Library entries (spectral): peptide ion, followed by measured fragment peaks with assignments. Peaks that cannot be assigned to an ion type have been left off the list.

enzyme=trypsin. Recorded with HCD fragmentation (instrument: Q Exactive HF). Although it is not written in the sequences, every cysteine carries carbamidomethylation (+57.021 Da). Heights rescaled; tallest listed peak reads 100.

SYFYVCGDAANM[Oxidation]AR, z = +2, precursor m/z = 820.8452
175.1187 10 y1
223.1078 47 a2
251.1024 73 b2
380.1610 7 b3-H2O
398.1711 69 b3
410.2068 13 internal-FYV
423.1697 14 internal-YVC
491.1974 8 y9++
507.2328 6 y4
533.2396 10 a4
561.2349 24 b4
578.2717 14 y5
585.3083 9 y6-CH4SO
649.3081 20 y6
660.3022 8 b5
757.3580 21 y8-CH4SO
764.3380 7 y7
917.3885 58 y9-CH4SO
981.3882 100 y9
1016.4547 28 y10-CH4SO
1080.4548 54 y10
1243.5096 20 y11
Chance of being right: 99%

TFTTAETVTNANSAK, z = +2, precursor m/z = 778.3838
173.0923 6 internal-TA
175.1080 6 internal-TT-CO
185.0920 17 internal-TT-H2O
201.0864 4 internal-AE
203.1022 7 internal-TT
218.1499 5 y2
221.1283 100 a2
231.1126 3 b2-H2O
249.1232 58 b2
302.1341 7 internal-TAE
305.1820 9 y3
332.1601 18 b3-H2O
350.1707 18 b3
402.1993 3 y4-NH3
419.2250 12 y4
433.2078 22 b4-H2O
490.2623 13 y5
504.2461 14 b5-H2O
522.2541 4 b5
587.2791 6 y6-NH3
604.3055 21 y6
633.2870 6 b6-H2O
687.3405 3 y7-H2O
688.3295 5 y7-NH3
705.3522 63 y7
734.3323 5 b7-H2O
752.3526 4 b7
769.3759 7 p-H2O++
804.4221 35 y8
833.4093 3 b8-H2O
905.4693 56 y9
1016.4972 10 y10-H2O
1034.5103 68 y10
1087.5310 6 y11-H2O
1105.5465 45 y11
1189.5734 5 y12-NH3
1206.5952 36 y12
1289.6331 3 y13-H2O
1290.6145 4 y13-NH3
1307.6421 36 y13
Chance of being right: 99%

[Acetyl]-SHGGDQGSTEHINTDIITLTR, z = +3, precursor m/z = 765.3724
175.1190 12 y1
195.0881 6 internal-HG
239.1141 10 a2
249.0980 36 b2-H2O
267.1086 52 b2
276.1671 6 y2
324.1304 20 b3
490.2975 14 y4
496.1781 18 b5
559.2197 7 b11-H2O++
568.2237 63 b11++
603.3818 14 y5
624.2395 6 b6
624.7663 18 b12++
648.8658 17 y11++
681.2582 7 b7
681.7866 13 b13++
716.4659 24 y6
722.3565 28 y20+++
759.3684 20 p-H2O+++
759.7000 37 p-NH3+++
781.3185 5 b15-NH3++
789.8215 14 b15++
831.4948 24 y7
835.9415 11 y15++
846.3663 8 b16++
869.3359 13 b9
891.4613 8 y16-NH3++
891.9625 10 y16-NH3++ isotope
899.9663 9 y16++
900.4735 11 y16++ isotope
932.5421 24 y8
944.4341 5 b18-H2O++
980.3685 10 b10-H2O
985.9911 16 y18++
986.4914 24 y18++ isotope
998.3796 38 b10
1005.9951 8 y19-NH3++
1014.5033 53 y19++
1029.5577 5 y9-NH3
1046.5829 100 y9
1135.4430 9 b11
1159.6683 34 y10
1296.7269 11 y11
Chance of being right: 99%